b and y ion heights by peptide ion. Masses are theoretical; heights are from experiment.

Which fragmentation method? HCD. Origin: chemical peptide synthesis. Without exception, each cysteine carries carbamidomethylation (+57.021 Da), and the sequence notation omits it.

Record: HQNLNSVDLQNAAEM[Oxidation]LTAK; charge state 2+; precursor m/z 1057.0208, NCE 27
266.125 100 b(2)
493.252 50 b(4)
607.295 36 b(5)
694.327 24 b(6)
793.395 31 b(7)
850.434 26 y(8)
908.422 84 b(8)
964.477 30 y(9)
1021.506 41 b(9)
1149.565 43 b(10)
1205.620 32 y(11)
1320.646 37 y(12)
1334.645 40 b(12)
1733.874 29 y(16)
1847.917 29 y(17)

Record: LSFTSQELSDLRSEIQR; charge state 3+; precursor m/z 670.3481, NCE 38
175.119 29 y(1)
201.123 15 b(2)
303.178 5 y(2)
348.192 1 b(3)
394.722 2 y(6)^2
416.262 14 y(3)
449.239 1 b(4)
451.264 100 y(7)^2
508.778 4 y(8)^2
545.304 3 y(4)
552.294 9 y(9)^2
608.836 26 y(10)^2
632.336 14 y(5)
673.357 23 y(11)^2
737.386 19 y(12)^2
780.902 61 y(13)^2
788.437 1 y(6)
831.426 56 y(14)^2
901.521 7 y(7)
904.961 30 y(15)^2
948.477 28 y(16)^2
1016.548 1 y(8)

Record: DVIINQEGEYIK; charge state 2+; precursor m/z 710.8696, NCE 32
147.113 16 y(1)
215.103 100 b(2)
260.197 12 y(2)
328.187 64 b(3)
423.260 18 y(3)
441.271 6 b(4)
490.738 2 y(8)^2
547.280 2 y(9)^2
552.303 5 y(4)
609.324 29 y(5)
683.372 1 b(6)
738.367 22 y(6)
812.415 1 b(7)
866.425 17 y(7)
980.468 89 y(8)
1093.552 60 y(9)
1161.542 1 b(10)
1206.636 15 y(10)

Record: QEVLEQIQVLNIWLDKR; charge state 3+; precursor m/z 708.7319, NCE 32
175.119 21 y(1)
258.108 66 b(2)
303.214 100 y(2)
357.177 30 b(3)
359.206 9 y(5)^2
415.748 7 y(6)^2
418.241 20 y(3)
470.261 14 b(4)
472.769 11 y(7)^2
529.311 21 y(8)^2
531.325 25 y(4)
578.846 18 y(9)^2
599.304 9 b(5)
642.875 29 y(10)^2
699.417 40 y(11)^2
717.404 80 y(5)
727.362 15 b(6)
763.446 41 y(12)^2
827.967 65 y(13)^2
830.488 29 y(6)
840.446 8 b(7)
884.509 45 y(14)^2
934.044 27 y(15)^2
944.531 66 y(7)
968.505 5 b(8)
998.565 5 y(16)^2
1057.615 54 y(8)
1067.573 4 b(9)
1156.684 31 y(9)
1180.657 1 b(10)
1284.742 24 y(10)
1397.826 5 y(11)
1525.885 1 y(12)

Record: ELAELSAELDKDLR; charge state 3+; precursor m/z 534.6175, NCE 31
175.119 8 y(1)
243.134 16 b(2)
266.166 1 y(4)^2
288.203 100 y(2)
314.171 9 b(3)
323.680 1 y(5)^2
380.222 4 y(6)^2
403.230 5 y(3)
443.214 2 b(4)
444.743 9 y(7)^2
480.261 20 y(8)^2
523.777 80 y(9)^2
531.325 11 y(4)
580.320 85 y(10)^2
644.841 34 y(11)^2
646.352 19 y(5)
680.359 56 y(12)^2
714.367 1 b(7)
736.901 2 y(13)^2
759.436 11 y(6)
888.479 15 y(7)
959.516 10 y(8)
1046.548 15 y(9)
1159.632 3 y(10)

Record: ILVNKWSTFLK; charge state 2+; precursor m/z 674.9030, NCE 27
147.113 20 y(1)
227.175 65 b(2)
260.197 13 y(2)
326.244 9 b(3)
407.265 6 y(3)
440.287 5 b(4)
455.263 1 y(7)^2
508.313 5 y(4)
512.285 13 y(8)^2
545.308 2 b(9)^2
561.819 100 y(9)^2
568.382 4 b(5)
595.345 14 y(5)
601.850 1 b(10)^2
618.361 50 y(10)^2
754.461 6 b(6)
781.424 35 y(6)
841.493 3 b(7)
909.519 15 y(7)
942.541 4 b(8)
1023.562 36 y(8)
1089.609 8 b(9)
1122.631 46 y(9)
1202.693 6 b(10)
1235.715 3 y(10)

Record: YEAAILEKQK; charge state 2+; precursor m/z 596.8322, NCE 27
147.113 11 y(1)
275.171 9 y(2)
293.113 98 b(2)
323.200 1 y(5)^2
364.150 52 b(3)
379.742 3 y(6)^2
403.266 21 y(3)
415.261 4 y(7)^2
435.187 35 b(4)
450.779 65 y(8)^2
515.301 26 y(9)^2
523.779 1 b(9)^2
532.309 24 y(4)
548.271 15 b(5)
645.393 66 y(5)
661.356 5 b(6)
758.477 47 y(6)
790.398 4 b(7)
829.514 41 y(7)
900.551 100 y(8)
918.493 2 b(8)
1029.594 10 y(9)
1046.552 7 b(9)

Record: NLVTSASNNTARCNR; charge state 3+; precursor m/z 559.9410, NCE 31
175.119 2 y(1)
228.134 17 b(2)
289.162 1 y(2)
327.203 10 b(3)
428.250 1 b(4)
446.214 1 y(7)^2
449.193 1 y(3)
503.236 1 y(8)^2
546.752 5 y(9)^2
582.270 8 y(10)^2
625.786 23 y(11)^2
676.310 100 y(12)^2
725.844 89 y(13)^2
782.386 1 y(14)^2

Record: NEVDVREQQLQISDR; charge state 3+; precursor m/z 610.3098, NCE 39
175.119 42 y(1)
244.093 23 b(2)
290.146 3 y(2)
343.161 6 b(3)
377.178 16 y(3)
430.235 2 y(7)^2
490.262 22 y(4)
618.321 23 y(5)
636.836 8 y(10)^2
686.371 100 y(11)^2
726.876 2 b(12)^2
731.405 16 y(6)
743.884 34 y(12)^2
793.418 23 y(13)^2
857.940 3 y(14)^2
859.463 6 y(7)
970.459 4 b(8)
987.522 5 y(8)
1116.564 8 y(9)
1211.601 1 b(10)

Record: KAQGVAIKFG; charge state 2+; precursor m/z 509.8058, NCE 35
200.139 18 b(2)
223.108 100 y(2)
268.166 4 y(5)^2
328.198 20 b(3)
351.203 57 y(3)
385.219 6 b(4)
398.756 2 b(8)^2
464.287 12 y(4)
472.290 34 b(9)^2
484.288 24 b(5)
535.324 10 y(5)
555.325 54 b(6)
668.409 89 b(7)
691.414 7 y(7)
796.504 24 b(8)
819.472 5 y(8)
890.509 9 y(9)

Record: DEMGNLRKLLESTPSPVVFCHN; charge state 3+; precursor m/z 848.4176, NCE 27
133.061 15 y(1)
245.077 31 b(2)
270.120 23 y(2)
436.708 18 y(7)^2
528.750 51 y(9)^2
577.219 20 y(4)
585.819 17 b(10)^2
650.340 24 b(11)^2
676.287 13 y(5)
693.856 14 b(12)^2
744.380 78 b(13)^2
836.422 61 b(15)^2
872.408 43 y(7)
934.483 12 b(17)^2
984.017 23 b(18)^2
1056.493 100 y(9)
1137.567 21 b(20)^2
1244.573 13 y(11)

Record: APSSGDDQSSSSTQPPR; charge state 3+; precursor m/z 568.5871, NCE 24
169.097 15 b(2)
175.119 4 y(1)
185.116 21 y(3)^2
256.129 7 b(3)
272.172 10 y(2)
369.224 100 y(3)
497.283 16 y(4)
598.331 18 y(5)
630.237 11 b(7)
685.363 19 y(6)
758.295 34 b(8)
772.395 22 y(7)
845.327 22 b(9)
932.359 15 b(10)
946.459 9 y(9)
1019.391 9 b(11)

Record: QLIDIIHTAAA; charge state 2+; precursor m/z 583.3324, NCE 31
161.092 61 y(2)
242.150 58 b(2)
470.236 58 y(5)
583.320 41 y(6)
811.431 100 y(8)
924.515 34 y(9)